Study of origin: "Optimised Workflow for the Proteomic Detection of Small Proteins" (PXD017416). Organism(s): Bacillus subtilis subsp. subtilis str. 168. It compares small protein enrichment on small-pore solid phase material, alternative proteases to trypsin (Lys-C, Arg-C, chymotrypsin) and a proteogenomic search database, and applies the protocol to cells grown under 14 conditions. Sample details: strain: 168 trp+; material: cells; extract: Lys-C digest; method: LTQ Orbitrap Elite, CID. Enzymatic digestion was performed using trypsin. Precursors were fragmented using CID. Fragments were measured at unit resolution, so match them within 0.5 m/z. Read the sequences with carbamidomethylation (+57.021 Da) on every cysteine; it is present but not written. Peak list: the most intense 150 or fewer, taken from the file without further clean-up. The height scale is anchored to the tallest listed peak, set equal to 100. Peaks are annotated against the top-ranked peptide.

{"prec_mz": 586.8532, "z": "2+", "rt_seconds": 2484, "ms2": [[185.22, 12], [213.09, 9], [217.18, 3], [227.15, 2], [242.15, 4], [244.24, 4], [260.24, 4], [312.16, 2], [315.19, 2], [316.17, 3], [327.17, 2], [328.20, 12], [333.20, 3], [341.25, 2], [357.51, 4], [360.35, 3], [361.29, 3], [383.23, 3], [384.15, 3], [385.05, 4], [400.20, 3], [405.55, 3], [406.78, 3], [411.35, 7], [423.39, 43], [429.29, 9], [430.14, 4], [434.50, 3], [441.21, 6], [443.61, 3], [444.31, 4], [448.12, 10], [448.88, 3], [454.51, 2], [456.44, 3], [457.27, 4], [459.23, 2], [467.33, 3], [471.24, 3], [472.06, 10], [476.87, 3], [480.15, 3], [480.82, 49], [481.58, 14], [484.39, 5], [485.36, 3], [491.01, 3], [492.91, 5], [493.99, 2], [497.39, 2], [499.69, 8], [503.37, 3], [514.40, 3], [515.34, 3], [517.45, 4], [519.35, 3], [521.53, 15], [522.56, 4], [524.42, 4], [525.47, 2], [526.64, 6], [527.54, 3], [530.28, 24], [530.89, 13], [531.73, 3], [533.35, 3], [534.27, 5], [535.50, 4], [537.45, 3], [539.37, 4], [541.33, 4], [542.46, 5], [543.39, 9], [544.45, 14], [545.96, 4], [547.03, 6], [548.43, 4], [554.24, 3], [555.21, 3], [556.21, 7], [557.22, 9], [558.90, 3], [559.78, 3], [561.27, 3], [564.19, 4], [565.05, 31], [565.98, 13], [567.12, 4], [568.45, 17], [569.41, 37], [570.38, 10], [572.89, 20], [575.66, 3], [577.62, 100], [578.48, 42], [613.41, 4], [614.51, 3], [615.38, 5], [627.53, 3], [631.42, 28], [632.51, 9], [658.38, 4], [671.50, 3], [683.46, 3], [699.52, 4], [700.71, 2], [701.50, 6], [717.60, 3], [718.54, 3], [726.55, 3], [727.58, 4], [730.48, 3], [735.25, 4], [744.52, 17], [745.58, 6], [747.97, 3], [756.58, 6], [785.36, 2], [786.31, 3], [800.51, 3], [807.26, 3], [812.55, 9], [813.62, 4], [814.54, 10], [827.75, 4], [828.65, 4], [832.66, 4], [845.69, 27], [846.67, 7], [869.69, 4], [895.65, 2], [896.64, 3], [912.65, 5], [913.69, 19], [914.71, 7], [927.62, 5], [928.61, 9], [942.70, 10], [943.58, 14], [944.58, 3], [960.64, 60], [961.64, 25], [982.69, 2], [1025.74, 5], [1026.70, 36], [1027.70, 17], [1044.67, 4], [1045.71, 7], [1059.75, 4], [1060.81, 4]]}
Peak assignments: 260.24 = y2 +LK, 517.45 = y4 +RT, 631.42 = y5 +N, 744.52 = y6 +L, 845.69 = y7 +T, 423.39 = y7++, 960.64 = y8 +D, 480.82 = y8++, 1059.75 = y9 +V, 213.09 = b2 +IV, 328.20 = b3 +D, 429.29 = b4 +T, 542.46 = b5 +L, 812.55 = b7 +NR, 913.69 = b8 +T, 1026.70 = b9 +L, 942.70 = y8-H2O, 943.58 = y8-NH3, 411.35 = b4-H2O, 524.42 = b5-H2O, 185.22 = a2, 577.62 = precursor-H2O++, 430.14 = b4 13C, 632.51 = y5 13C, 745.58 = y6 13C, 813.62 = b7 13C, 846.67 = y7 13C, 914.71 = b8 13C, 944.58 = y8-NH3 13C, 961.64 = y8 13C, 1027.70 = b9 13C
Peptide candidates:
1. IVDTLNRTLK: 99%
Mass error: -0.5 ppm; Backbone bonds with an ion: 9 of 9; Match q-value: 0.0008; Protein: Uncharacterized protein YpmA (ypmA, P54395); Observed mass: 1171.692 Da